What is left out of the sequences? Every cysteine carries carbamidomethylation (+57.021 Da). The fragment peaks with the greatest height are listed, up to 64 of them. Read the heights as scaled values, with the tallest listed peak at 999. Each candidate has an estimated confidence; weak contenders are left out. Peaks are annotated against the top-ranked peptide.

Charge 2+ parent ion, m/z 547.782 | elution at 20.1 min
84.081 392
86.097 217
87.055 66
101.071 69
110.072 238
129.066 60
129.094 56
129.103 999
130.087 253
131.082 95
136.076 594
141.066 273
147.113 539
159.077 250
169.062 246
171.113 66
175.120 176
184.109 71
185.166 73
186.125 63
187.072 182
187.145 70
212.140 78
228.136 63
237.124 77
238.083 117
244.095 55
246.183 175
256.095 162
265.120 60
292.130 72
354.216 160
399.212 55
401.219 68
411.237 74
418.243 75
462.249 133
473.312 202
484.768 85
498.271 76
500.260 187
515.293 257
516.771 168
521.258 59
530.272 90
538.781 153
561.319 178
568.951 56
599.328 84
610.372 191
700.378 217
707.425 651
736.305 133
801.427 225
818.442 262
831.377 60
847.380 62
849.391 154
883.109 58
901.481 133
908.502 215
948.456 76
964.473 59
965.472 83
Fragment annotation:
mz,ion
129.103,y1-H2O
707.425,y6
147.113,y1
84.081,Imm-K-NH3
130.087,y1-NH3
159.077,a2
169.062,b2-H2O
110.072,Imm-H
86.097,Imm-L/I
908.502,y8
473.312,y4
610.372,y5
187.072,b2
561.319,internal PHNLV
246.183,y2
256.095,b3-H2O
354.216,y6²⁺
849.391,b8
538.781,p-H2O²⁺
462.249,internal PHNL
736.305,b7
498.271,y9²⁺
948.456,b9
411.237,y7²⁺
87.055,Imm-N
228.136,internal NL
831.377,b8-H2O
Peptide call: (+42.01)-GSSNPHNLVK
Confidence in the match: fairly confident, 85%
Modified residues: acetylation on the N-terminus | Elemental formula: C46H75N15O16 | Explained intensity: 59% | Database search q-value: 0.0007 | Protein: Small ribosomal subunit protein uS5 (rpsE, A0A1P8JJQ5) | Protein's organism: Prevotella intermedia | Stretches of unproven order: none

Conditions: The material is from Prevotella intermedia ATCC 25611 = DSM 20706. Sample details: strain: ATCC 25611; medium: brain-heart infusion and tryptic soy broth with hemin, vitamin K and cysteine; time: 24 h growth. Proteins were cut into peptides with trypsin. Source instrument: Orbitrap Fusion Lumos.